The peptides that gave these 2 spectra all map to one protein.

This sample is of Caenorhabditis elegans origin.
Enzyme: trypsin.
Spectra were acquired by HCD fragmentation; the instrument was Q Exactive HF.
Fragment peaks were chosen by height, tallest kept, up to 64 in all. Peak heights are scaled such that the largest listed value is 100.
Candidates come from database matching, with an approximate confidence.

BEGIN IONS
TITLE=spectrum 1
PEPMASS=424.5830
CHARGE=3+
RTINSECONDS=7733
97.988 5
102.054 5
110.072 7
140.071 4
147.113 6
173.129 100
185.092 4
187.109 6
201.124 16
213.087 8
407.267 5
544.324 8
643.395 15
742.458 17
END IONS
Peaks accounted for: y1 +K 147.113, y3 +FL 407.267, y4 +H 544.324, y5 +V 643.395, y6 +V 742.458, b2 +SL 201.124, a2 173.129, immonium E 102.054, immonium H 110.072
Hits:
1. SLETVVVHFLK [very strong]

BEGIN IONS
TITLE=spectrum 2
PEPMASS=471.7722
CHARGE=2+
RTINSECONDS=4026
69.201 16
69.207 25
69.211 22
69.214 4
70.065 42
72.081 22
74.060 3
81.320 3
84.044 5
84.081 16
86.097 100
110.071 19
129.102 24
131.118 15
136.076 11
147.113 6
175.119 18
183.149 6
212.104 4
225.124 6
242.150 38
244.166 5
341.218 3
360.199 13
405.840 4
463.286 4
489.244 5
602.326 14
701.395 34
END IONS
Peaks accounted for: y1 +R 175.119, y3 +GQ 360.199, y4 +E 489.244, y5 +I 602.326, y6 +V 701.395, b2 +LQ 242.150, b3 +V 341.218, b2-NH3 225.124, immonium V 72.081, immonium E-H2O 84.044, immonium L/I 86.097
Hits:
1. LQVIEGQR [very strong]

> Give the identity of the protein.
Eukaryotic translation initiation factor 3 subunit A (egl-45, P34339).

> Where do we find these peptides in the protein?
SLETVVVHFLK (86-96), LQVIEGQR (837-844).

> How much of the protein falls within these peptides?
The peptides include 19 of the 1076 residues of the protein (2%).